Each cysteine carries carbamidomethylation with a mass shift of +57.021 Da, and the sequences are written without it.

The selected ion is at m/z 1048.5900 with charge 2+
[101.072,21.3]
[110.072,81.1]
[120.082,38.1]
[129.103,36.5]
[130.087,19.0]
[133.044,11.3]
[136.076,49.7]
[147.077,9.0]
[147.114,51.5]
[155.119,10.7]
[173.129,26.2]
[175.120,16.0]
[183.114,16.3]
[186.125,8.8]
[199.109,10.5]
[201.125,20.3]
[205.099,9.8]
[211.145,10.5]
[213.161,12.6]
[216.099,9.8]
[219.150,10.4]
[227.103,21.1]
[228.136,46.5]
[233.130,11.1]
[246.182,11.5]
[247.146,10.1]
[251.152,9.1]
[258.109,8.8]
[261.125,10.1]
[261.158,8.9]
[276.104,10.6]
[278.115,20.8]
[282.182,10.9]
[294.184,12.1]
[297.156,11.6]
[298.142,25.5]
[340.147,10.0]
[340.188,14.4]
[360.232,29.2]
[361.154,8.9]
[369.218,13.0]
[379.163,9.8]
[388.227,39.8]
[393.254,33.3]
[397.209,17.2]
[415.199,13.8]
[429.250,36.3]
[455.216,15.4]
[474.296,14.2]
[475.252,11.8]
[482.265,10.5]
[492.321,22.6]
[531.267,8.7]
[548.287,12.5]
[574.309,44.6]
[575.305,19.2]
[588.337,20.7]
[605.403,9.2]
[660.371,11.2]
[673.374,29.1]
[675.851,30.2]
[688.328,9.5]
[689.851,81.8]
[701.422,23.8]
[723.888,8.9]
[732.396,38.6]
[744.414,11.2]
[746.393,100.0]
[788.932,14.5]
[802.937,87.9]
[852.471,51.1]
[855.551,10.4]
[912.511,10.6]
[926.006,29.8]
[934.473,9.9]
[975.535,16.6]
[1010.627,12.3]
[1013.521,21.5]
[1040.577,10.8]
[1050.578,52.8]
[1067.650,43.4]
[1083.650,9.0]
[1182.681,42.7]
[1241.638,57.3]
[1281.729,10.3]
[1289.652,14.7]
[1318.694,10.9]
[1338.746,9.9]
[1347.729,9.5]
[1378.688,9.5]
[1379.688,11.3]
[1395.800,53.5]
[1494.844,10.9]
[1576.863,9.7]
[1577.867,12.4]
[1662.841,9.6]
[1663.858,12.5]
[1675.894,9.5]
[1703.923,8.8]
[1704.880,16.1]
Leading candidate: GFAAQIRPGDLDHLLVFVK - 99%
Precursor mass error: +3.6 ppm
Share of listed intensity explained: 40%
Bonds covered: 10 of 18
Measured neutral mass: 2095.165 Da
Peak identities: 746.39 b_14++ | 802.94 b_15++ | 689.85 b_13++ | 110.07 H immonium | 1241.64 b_12 | 147.11 y_1 | 852.47 b_16++ | 120.08 F immonium | 129.10 y_1-H2O | 393.25 y_3 | 926.01 b_17++ | 360.23 int(LVF) | 492.32 y_4 | 1013.52 b_10 | 101.07 Q immonium | 130.09 y_1-NH3 | 975.54 b_18++ | 246.18 y_2 | 1379.69 b_13 isotope | 744.41 b_7 | 855.55 y_7 | 205.10 b_2 | 1378.69 b_13 | 605.40 y_5 | 1703.92 b_16

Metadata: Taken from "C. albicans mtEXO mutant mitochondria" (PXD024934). Organism: Candida albicans. Sample conditions: material: isolated mitochondria; extract: FASP trypsin digest. The peptides come from proteins digested with trypsin. The peptide ions were fragmented by HCD; the mass spectrometer was LTQ Orbitrap Elite.